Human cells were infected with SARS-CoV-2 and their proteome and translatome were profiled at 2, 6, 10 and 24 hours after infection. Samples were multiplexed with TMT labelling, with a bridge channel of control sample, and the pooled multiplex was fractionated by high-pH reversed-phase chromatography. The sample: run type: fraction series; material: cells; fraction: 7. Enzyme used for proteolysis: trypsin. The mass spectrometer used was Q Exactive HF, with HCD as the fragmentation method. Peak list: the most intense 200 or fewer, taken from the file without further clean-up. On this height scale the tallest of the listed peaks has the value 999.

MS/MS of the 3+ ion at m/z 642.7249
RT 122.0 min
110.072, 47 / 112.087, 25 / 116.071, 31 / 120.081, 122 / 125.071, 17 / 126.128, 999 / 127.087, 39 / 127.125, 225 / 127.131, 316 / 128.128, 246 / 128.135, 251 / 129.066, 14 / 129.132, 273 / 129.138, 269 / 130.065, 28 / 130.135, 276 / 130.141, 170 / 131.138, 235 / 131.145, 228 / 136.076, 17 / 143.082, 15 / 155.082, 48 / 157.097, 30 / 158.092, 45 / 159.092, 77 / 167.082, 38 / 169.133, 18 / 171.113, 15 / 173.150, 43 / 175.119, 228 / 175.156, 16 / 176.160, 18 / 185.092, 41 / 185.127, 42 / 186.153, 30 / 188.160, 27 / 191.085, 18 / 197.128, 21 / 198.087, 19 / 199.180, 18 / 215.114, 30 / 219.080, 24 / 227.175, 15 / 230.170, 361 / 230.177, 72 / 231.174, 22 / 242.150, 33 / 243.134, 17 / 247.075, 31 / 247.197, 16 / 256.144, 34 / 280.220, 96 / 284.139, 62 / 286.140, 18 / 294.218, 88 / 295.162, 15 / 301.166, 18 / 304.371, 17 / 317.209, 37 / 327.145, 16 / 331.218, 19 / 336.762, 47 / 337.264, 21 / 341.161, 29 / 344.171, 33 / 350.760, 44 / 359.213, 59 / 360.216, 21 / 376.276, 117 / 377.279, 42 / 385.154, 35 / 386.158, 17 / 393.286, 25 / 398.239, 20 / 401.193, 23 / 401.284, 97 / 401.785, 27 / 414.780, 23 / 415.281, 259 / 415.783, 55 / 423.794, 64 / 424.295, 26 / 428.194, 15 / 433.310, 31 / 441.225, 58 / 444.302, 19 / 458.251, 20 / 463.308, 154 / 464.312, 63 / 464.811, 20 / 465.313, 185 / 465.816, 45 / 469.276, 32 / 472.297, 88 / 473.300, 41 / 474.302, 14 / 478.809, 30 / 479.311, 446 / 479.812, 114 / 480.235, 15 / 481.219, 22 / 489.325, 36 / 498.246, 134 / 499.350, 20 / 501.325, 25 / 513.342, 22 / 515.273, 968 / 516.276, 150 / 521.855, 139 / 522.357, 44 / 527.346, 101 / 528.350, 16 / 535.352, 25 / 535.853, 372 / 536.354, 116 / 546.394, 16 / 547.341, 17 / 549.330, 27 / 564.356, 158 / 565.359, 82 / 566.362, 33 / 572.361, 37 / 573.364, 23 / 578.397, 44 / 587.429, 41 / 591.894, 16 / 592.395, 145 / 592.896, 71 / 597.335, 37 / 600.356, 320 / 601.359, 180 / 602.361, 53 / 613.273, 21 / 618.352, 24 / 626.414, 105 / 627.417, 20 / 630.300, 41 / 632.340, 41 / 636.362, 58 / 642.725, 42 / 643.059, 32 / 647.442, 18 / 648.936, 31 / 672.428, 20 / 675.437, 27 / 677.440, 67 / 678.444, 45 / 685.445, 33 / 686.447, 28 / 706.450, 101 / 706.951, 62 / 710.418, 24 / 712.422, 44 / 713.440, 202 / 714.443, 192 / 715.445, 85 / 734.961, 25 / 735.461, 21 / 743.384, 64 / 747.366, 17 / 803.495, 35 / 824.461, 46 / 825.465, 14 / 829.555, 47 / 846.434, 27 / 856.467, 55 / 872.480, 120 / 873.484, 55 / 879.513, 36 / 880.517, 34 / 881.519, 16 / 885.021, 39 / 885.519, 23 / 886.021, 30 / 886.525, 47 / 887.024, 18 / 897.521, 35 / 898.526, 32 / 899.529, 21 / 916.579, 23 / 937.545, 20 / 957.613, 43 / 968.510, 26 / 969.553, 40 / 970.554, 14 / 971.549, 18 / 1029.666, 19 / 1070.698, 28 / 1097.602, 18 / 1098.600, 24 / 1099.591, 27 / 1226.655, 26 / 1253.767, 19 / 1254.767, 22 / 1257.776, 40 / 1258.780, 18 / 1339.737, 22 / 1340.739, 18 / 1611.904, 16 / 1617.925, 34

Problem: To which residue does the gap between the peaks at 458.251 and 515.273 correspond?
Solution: They sit 57.022 apart, and that matches glycine (G) (residue mass 57.021).

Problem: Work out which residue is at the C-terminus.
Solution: That is arginine (R).

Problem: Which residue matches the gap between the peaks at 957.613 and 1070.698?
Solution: The observed gap, 113.085, agrees with the residue mass of leucine or isoleucine (L/I), 113.084.

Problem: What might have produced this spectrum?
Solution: [+229.1629]-K[+229.1629]LEQLLLDGPWR
Conf.: very strong

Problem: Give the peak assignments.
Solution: 126.128 (tag reporter) | 515.273 (y4) | 479.311 (b4^2+) | 535.853 (b5^2+) | 230.170 (tag ion) | 127.131 (tag reporter) | 130.135 (tag reporter) | 129.132 (tag reporter) | 129.138 (tag reporter) | 415.281 (b3^2+) | 128.135 (tag reporter) | 128.128 (tag reporter) | 131.138 (tag reporter) | 131.145 (tag reporter) | 175.119 (y1) | 127.125 (tag reporter) | 130.141 (tag reporter) | 516.276 (y4 M+1) | 592.395 (b6^2+) | 498.246 (y4-17) | 536.354 (b5^2+ M+1) | 479.812 (b4^2+ M+1) | 706.450 (b8^2+) | 294.218 (b1^2+) | 159.092 (imm(W)) | 592.896 (b6^2+ M+1) | 743.384 (y6) | 706.951 (b8^2+ M+1) | 284.139 (internal PW) | 441.225 (y3-17) | 856.467 (y7) | 415.783 (b3^2+ M+1) | 155.082 (internal GP) | 829.555 (b3) | 158.092 (y1-17) | 350.760 (b2^2+) | 957.613 (b4) | 642.725 (prec^3+) | 587.429 (b1) | 630.300 (y5) | 969.553 (y8) | 127.087 (internal GP-28) | 256.144 (internal PW-28) | 242.150 (internal QL) | 344.171 (y2-17) | 643.059 (prec^3+ M+1) | 648.936 (b7^2+) | 341.161 (internal GPW) | 1070.698 (b5) | 1226.655 (y10) | 734.961 (b9^2+) | 112.087 (imm(R-17)) | 1098.600 (y9 M+1) | 231.174 (tag ion M+1) | 1339.737 (y11) | 735.461 (b9^2+ M+1) | 613.273 (y5-17) | 458.251 (y3) | 1097.602 (y9) | 286.140 (internal LDG) | 1340.739 (y11 M+1) | 199.180 (internal LL-28) | 971.549 (y8 M+2) | 243.134 (internal LE) | 227.175 (internal LL) | 970.554 (y8 M+1)
Apparently also in the isolation window: [+229.1629]-ELQLPSMSMLTSK[+229.1629] (3+), giving 376.276 (y1) | 463.308 (y2) | 472.297 (b2) | 564.356 (y3) | 600.356 (b3) | 677.440 (y4) | 713.440 (b4) | 897.521 (b6)